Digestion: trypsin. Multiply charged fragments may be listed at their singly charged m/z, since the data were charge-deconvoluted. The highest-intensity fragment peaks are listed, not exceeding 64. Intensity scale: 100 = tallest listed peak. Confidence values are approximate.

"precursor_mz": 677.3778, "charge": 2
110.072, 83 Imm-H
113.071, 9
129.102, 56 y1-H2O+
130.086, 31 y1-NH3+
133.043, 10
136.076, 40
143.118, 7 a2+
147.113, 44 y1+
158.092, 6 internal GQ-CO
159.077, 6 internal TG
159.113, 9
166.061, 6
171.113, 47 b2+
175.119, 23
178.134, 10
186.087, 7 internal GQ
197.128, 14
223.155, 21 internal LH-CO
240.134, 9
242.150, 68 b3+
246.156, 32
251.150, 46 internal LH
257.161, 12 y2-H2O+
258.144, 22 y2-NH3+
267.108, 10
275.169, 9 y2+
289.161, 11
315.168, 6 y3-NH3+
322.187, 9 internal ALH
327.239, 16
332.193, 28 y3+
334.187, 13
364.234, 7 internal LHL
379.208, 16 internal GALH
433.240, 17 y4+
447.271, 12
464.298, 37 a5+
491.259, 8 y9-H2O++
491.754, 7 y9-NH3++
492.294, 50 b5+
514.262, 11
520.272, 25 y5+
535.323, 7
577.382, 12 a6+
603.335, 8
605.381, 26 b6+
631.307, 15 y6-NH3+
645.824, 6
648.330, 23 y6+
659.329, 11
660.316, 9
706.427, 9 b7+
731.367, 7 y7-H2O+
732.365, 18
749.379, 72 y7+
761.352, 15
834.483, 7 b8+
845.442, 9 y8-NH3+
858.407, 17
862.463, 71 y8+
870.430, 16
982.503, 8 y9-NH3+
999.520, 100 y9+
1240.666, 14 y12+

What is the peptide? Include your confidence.
LGALHLTQSTGQK - 0.99